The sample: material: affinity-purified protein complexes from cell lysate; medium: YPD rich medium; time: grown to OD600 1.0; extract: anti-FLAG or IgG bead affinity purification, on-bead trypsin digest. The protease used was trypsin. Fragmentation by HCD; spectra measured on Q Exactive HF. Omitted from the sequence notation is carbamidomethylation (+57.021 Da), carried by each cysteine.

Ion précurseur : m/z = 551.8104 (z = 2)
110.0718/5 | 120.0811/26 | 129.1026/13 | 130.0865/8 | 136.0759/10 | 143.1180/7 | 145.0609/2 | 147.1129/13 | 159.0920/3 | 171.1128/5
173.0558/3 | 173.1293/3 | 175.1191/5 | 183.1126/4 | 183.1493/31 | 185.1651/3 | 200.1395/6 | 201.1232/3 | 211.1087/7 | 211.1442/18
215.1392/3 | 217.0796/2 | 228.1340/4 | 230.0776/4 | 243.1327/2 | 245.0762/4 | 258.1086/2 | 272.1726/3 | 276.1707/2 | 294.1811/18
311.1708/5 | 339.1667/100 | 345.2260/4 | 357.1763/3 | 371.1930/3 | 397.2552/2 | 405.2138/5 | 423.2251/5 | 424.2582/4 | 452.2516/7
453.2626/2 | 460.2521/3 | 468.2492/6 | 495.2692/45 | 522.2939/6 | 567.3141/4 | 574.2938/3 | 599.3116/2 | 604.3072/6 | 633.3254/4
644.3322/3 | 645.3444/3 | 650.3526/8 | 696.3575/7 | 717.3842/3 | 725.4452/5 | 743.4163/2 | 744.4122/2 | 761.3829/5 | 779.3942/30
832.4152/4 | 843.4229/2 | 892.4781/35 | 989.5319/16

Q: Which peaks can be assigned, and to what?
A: 120.08: F immonium; 129.10: y(1)-H2O; 130.09: y(1)-NH3; 147.11: y(1); 183.15: a(2); 200.14: int QV-CO; 211.14: b(2); 215.14: int LE-CO; 228.13: int QV; 243.13: int LE; 258.11: int EQ; 276.17: y(2)-H2O; 294.18: y(2); 339.17: int EQV-H2O; 357.18: int EQV; 371.19: int LEQ; 405.21: y(3)-H2O; 423.23: y(3); 468.25: int PLEQ; 495.27: y(8)++; 522.29: y(4); 567.31: int PLEQV; 633.33: y(5)-NH3; 650.35: y(5); 696.36: int PLEQVE; 761.38: y(6)-H2O; 779.39: y(6); 892.48: y(7); 989.53: y(8)

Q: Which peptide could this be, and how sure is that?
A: LPLEQVEFK, firm